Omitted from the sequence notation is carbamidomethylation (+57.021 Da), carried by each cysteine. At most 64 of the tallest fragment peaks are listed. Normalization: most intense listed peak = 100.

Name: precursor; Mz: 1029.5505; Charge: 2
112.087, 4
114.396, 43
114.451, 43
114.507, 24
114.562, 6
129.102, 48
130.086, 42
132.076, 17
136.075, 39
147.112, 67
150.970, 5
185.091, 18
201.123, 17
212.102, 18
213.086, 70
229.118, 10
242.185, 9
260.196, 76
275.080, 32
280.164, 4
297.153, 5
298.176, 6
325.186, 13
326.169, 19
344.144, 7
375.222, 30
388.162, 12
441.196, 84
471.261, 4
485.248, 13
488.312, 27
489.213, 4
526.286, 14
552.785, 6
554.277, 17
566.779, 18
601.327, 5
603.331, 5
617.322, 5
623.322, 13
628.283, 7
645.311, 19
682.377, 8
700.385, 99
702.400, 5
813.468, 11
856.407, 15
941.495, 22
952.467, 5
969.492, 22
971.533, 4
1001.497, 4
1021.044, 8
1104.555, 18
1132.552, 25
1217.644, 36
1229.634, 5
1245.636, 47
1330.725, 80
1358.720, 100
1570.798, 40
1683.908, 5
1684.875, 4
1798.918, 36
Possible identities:
1. NCLTRPNIYLIPDIDLK	secure, 99%
Modifications: only the fixed ones
Theoretical neutral mass: 2057.0979 Da
Bond coverage: 14 of 16
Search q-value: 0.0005
Source protein: SWI/SNF complex subunit SMARCC1 (SMARCC1, Q92922)
Location: 163-179
Protein's organism: Homo sapiens
Neutral mass: 2057.086 Da
Peptide ends: one end was not made by the enzyme
Order not shown by the fragments: N1-C2, P6-N7
Ion assignments: 112.087: R-NH3 immonium; 129.102: y1-H2O+; 130.086: y1-NH3+; 136.075: Y immonium; 147.112: y1+; 185.091: internal PD-CO; 201.123: internal DI-CO; 212.102: internal PN; 213.086: internal PD; 229.118: internal DI; 242.185: y2-H2O+; 260.196: y2+; 275.080: b2+; 325.186: internal PNI; 326.169: internal IPD; 344.144: internal DID; 375.222: y3+; 388.162: b3+; 441.196: internal PDID; 485.248: b8++; 489.213: b4+; 554.277: internal PDIDL; 566.779: b9++; 603.331: y5+; 623.322: b10++; 628.283: b5-NH3+; 645.311: b5+; 682.377: y6-H2O+; 700.385: y6+; 813.468: y7+; 856.407: b7+; 941.495: a8+; 952.467: b8-NH3+; 969.492: b8+; 1021.044: precursor-NH3++; 1104.555: a9+; 1132.552: b9+; 1217.644: a10+; 1245.636: b10+; 1330.725: a11+; 1358.720: b11+; 1570.798: b13+; 1798.918: b15+

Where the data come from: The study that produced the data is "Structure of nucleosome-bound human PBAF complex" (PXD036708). Sample origin: Homo sapiens. Digestion was done with trypsin. MS2 spectra: HCD, acquired on Q Exactive.